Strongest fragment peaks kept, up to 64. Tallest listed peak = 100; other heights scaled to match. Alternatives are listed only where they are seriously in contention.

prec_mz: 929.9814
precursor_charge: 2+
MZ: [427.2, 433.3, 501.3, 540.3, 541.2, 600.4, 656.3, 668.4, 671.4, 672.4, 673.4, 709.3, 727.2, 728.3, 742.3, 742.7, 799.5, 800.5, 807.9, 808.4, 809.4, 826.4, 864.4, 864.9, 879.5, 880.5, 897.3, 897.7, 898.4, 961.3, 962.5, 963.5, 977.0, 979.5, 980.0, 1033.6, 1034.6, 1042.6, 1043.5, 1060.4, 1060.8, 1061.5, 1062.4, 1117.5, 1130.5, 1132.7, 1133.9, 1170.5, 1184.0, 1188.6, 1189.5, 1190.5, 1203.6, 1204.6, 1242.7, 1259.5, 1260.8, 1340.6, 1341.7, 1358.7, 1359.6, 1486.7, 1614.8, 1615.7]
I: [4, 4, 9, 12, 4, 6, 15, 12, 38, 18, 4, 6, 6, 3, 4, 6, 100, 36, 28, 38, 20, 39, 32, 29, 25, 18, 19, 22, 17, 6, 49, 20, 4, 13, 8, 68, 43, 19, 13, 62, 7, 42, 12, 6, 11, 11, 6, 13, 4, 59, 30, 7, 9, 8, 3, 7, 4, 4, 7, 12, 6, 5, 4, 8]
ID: SINPDEAVAYGAAVQGAIL, confident
Modified residues: none; Monoisotopic mass: 1857.9472 Da; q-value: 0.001; Observed mass: 1857.948 Da; Peptide ends: one end was not made by the enzyme; Stretches of unproven order: S1-E6, G16-A17
Marked peaks: 501.3 is y5 | 600.4 is y6 | 656.3 is b6 | 671.4 is y7 | 672.4 is y7 iso1 | 709.3 is b7-H2O | 727.2 is b7 | 728.3 is b7 iso1 | 799.5 is y9 | 800.5 is y9 iso1 | 808.4 is b8-H2O | 826.4 is b8 | 879.5 is b9-H2O | 880.5 is b9-H2O iso1 | 897.3 is b9 | 962.5 is y10 | 963.5 is y10 iso1 | 1033.6 is y11 | 1034.6 is y11 iso1 | 1042.6 is b10-H2O | 1060.4 is b10 | 1117.5 is b11 | 1132.7 is y12 | 1170.5 is b12-H2O | 1188.6 is b12 | 1189.5 is b12 iso1 | 1203.6 is y13 | 1242.7 is b13-NH3 | 1259.5 is b13 | 1340.6 is b14-H2O | 1341.7 is b14-NH3 | 1358.7 is b14 | 1359.6 is b14 iso1 | 1486.7 is b15 | 1614.8 is b17

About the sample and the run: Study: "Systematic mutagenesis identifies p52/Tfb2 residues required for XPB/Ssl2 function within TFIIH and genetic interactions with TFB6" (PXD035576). The analysed material came from Saccharomyces cerevisiae. Protease for the digest: trypsin. Which instrument? Orbitrap Eclipse. Fragment m/z values are accurate only to about 0.5.